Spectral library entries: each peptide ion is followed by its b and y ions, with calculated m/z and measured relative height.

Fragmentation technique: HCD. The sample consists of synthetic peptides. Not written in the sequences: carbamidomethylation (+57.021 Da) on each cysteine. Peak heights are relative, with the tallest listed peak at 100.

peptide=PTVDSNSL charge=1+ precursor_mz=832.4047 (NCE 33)
199.108 | 50 = b2;
219.134 | 6 = y2;
298.176 | 18 = b3;
333.177 | 4 = y3;
413.203 | 100 = b4;
420.209 | 4 = y4;
500.235 | 27 = b5;
535.236 | 6 = y5;
614.278 | 20 = b6;
634.304 | 6 = y6;
701.310 | 14 = b7;
735.352 | 3 = y7

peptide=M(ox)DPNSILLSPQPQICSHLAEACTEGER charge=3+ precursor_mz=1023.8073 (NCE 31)
175.119 | 6 = y1;
263.070 | 12 = b2;
360.122 | 2 = b3;
361.183 | 8 = y3;
474.165 | 3 = b4;
561.197 | 8 = b5;
591.273 | 2 = y5;
674.281 | 11 = b6;
751.304 | 4 = y6;
787.365 | 9 = b7;
816.859 | 7 = y14^2;
822.341 | 14 = y7;
880.888 | 2 = y15^2;
900.450 | 6 = b8;
929.415 | 100 = y16^2;
951.384 | 12 = y8;
987.482 | 3 = b9;
1022.421 | 22 = y9;
1024.501 | 20 = b18^2;
1041.970 | 60 = y18^2;
1085.486 | 53 = y19^2;
1135.505 | 12 = y10;
1142.028 | 22 = y20^2;
1198.570 | 23 = y21^2;
1255.112 | 6 = y22^2;
1272.564 | 9 = y11;
1298.628 | 5 = y23^2;
1359.596 | 10 = y12;
1519.626 | 17 = y13;
1632.710 | 7 = y14;
1857.822 | 12 = y16

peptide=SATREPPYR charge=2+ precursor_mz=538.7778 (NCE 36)
159.076 | 15 = b2;
175.119 | 46 = y1;
260.124 | 4 = b3;
273.138 | 3 = b5^2;
321.664 | 13 = b6^2;
338.182 | 2 = y2;
370.190 | 7 = b7^2;
409.219 | 3 = y6^2;
416.225 | 18 = b4;
435.235 | 7 = y3;
451.722 | 1 = b8^2;
459.743 | 4 = y7^2;
532.288 | 100 = y4;
545.268 | 44 = b5;
642.321 | 17 = b6;
661.330 | 16 = y5;
902.437 | 25 = b8

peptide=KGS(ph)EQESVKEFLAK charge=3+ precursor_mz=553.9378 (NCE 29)
147.113 | 100 = y1;
186.124 | 19 = b2;
218.150 | 54 = y2;
331.234 | 10 = y3;
353.122 | 5 = b3;
368.224 | 27 = y6^2;
413.653 | 5 = b7^2;
417.758 | 10 = y7^2;
461.274 | 56 = y8^2;
478.302 | 22 = y4;
482.165 | 5 = b4;
589.824 | 8 = y10^2;
591.756 | 25 = b10^2;
607.345 | 68 = y5;
610.223 | 17 = b5;
654.346 | 20 = y11^2;
665.290 | 29 = b11^2;
721.832 | 14 = b12^2;
735.440 | 83 = y6;
737.845 | 12 = y12^2;
739.266 | 36 = b6;
757.350 | 25 = b13^2;
766.356 | 24 = y13^2;
826.298 | 19 = b7;
834.508 | 19 = y7;
921.540 | 20 = y8;
925.366 | 32 = b8;
1050.583 | 5 = y9;
1053.461 | 5 = b9

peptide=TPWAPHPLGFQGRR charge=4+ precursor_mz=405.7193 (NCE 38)
130.085 | 3 = y3^3;
175.119 | 30 = y1;
199.108 | 4 = b2;
310.847 | 4 = y8^3;
332.188 | 2 = y5^2;
356.533 | 7 = y9^3;
360.699 | 24 = y6^2;
385.187 | 1 = b3;
388.242 | 3 = y3;
388.884 | 2 = y10^3;
417.241 | 37 = y7^2;
456.224 | 2 = b4;
465.767 | 100 = y8^2;
516.300 | 3 = y4;
534.297 | 11 = y9^2;
582.823 | 14 = y10^2;
618.341 | 5 = y11^2;
663.369 | 2 = y5;
711.381 | 2 = y12^2;
720.390 | 7 = y6;
833.474 | 3 = y7;
930.527 | 10 = y8

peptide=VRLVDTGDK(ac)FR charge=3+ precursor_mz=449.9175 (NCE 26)
175.119 | 22 = y1;
234.668 | 1 = b4^2;
246.650 | 16 = y3^2;
256.177 | 12 = b2;
292.182 | 8 = b5^2;
304.164 | 12 = y4^2;
322.187 | 68 = y2;
332.674 | 14 = y5^2;
342.706 | 15 = b6^2;
369.261 | 20 = b3;
371.216 | 2 = b7^2;
383.198 | 15 = y6^2;
468.329 | 41 = b4;
492.293 | 74 = y3;
583.356 | 100 = b5;
607.320 | 83 = y4;
624.838 | 3 = y10^2;
664.341 | 91 = y5;
684.404 | 16 = b6;
741.425 | 11 = b7;
765.389 | 15 = y6;
856.452 | 9 = b8;
880.416 | 7 = y7

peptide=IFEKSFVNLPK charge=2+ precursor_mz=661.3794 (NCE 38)
147.113 | 20 = y1;
244.166 | 100 = y2;
261.160 | 25 = b2;
303.168 | 1 = b5^2;
357.250 | 9 = y3;
390.202 | 5 = b3;
466.782 | 7 = y8^2;
471.293 | 12 = y4;
518.297 | 3 = b4;
531.303 | 2 = y9^2;
570.361 | 7 = y5;
604.837 | 5 = y10^2;
605.329 | 8 = b5;
717.429 | 9 = y6;
752.398 | 3 = b6;
804.461 | 27 = y7;
851.466 | 4 = b7;
932.556 | 14 = y8;
965.509 | 7 = b8;
1061.599 | 10 = y9;
1078.593 | 1 = b9;
1208.667 | 3 = y10